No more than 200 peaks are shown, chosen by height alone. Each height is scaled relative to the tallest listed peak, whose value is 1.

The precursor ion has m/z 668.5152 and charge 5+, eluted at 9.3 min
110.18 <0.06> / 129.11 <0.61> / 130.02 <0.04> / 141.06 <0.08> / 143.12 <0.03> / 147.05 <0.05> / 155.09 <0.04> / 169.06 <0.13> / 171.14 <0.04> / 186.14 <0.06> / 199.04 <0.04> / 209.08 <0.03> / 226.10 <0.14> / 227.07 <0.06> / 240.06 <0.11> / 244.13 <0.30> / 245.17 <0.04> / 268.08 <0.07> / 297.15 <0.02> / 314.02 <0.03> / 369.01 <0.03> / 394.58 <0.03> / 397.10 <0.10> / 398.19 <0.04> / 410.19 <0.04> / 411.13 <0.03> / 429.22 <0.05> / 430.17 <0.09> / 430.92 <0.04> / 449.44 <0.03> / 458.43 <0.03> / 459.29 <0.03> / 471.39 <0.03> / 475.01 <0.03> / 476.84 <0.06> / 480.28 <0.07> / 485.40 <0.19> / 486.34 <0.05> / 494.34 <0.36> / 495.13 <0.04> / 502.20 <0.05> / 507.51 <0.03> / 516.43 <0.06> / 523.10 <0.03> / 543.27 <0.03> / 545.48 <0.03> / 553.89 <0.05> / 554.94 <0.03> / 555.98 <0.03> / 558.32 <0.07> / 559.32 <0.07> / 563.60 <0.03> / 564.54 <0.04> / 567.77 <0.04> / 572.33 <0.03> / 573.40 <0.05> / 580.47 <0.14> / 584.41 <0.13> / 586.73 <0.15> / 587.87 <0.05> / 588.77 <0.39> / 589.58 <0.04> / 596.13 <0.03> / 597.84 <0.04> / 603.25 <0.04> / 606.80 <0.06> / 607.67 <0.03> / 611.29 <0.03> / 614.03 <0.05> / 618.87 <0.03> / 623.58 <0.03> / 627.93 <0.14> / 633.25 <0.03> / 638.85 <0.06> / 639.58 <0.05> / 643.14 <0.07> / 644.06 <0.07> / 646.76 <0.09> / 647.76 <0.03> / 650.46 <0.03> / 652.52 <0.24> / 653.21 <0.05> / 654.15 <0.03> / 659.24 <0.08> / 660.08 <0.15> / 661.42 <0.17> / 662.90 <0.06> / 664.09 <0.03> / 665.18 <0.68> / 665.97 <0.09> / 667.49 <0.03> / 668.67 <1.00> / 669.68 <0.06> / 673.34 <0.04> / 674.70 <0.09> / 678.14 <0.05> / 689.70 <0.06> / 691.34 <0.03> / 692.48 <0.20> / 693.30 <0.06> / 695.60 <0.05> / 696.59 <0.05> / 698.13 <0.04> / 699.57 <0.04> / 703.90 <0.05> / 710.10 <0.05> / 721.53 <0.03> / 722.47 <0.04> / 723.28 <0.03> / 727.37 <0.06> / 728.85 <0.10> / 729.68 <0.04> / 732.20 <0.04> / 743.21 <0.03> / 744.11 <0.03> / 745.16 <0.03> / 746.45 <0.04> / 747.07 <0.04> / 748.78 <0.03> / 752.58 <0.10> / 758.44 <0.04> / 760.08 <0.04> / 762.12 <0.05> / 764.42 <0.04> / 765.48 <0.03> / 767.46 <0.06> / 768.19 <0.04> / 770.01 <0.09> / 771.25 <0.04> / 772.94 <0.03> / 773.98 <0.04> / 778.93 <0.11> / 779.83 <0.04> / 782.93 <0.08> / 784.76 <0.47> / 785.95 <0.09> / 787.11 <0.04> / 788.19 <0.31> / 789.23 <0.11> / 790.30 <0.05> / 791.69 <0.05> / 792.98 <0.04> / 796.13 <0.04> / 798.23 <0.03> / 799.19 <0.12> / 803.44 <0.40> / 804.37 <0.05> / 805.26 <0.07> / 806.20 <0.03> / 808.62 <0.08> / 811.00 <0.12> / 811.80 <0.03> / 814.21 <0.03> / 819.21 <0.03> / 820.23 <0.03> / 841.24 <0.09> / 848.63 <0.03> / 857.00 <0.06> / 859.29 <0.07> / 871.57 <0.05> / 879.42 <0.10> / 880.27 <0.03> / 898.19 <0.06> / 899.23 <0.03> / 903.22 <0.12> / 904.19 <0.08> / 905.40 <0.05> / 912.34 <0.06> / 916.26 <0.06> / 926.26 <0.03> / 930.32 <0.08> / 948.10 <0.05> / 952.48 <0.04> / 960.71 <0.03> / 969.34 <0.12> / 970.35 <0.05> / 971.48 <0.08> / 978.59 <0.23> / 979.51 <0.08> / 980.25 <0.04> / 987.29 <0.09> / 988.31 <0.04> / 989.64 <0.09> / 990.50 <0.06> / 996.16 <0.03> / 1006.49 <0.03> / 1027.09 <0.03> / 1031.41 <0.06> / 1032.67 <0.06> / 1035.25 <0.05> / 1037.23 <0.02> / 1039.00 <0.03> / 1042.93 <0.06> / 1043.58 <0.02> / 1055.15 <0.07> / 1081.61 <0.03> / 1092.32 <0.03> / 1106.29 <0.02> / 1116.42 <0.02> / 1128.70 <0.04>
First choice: KPESC[Carbamidomethyl]GEKAPAVEPTHSTDASQKDDDEGKPK (confidence 0.99)
PTMs: carbamidomethylation on C5 | Mass error: +0.8 ppm | Intensity explained: 31% | Cleavages seen: 14 of 30 | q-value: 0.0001 | Measured neutral mass: 3337.540 Da
Ions assigned:
m/z 147.05: y1 +K
m/z 244.13: y2 +P
m/z 429.22: y4 +GK
m/z 558.32: y5 +E
m/z 903.22: y8 +DDD
m/z 1031.41: y9 +K
m/z 767.46: y14²⁺
m/z 811.00: y15²⁺ +S
m/z 879.42: y16²⁺ +H
m/z 978.59: y18²⁺ +PT
m/z 652.52: y18³⁺
m/z 1042.93: y19²⁺ +E
m/z 784.76: y22³⁺ +PAV
m/z 659.24: b6
m/z 916.26: b8 +EK
m/z 987.29: b9 +A
m/z 494.34: b9²⁺
m/z 627.93: b12²⁺ +PAV
m/z 129.11: y1-H2O
m/z 226.10: b2 or y2-H2O
m/z 692.48: b13²⁺ or b20-H2O³⁺
m/z 788.19: y7 or b7
m/z 969.34: b9-H2O or y18-H2O²⁺
m/z 665.18: prec-H2O⁵⁺
m/z 904.19: y8 13C
m/z 988.31: b9 13C

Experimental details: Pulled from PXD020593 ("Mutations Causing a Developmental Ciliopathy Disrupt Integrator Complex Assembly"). Species in the dataset: Drosophila melanogaster and Homo sapiens. The sample: strain: S2. Protease used: trypsin. For these measurements the instrument was Orbitrap Fusion. Expect fragment mass errors of up to 0.5 m/z.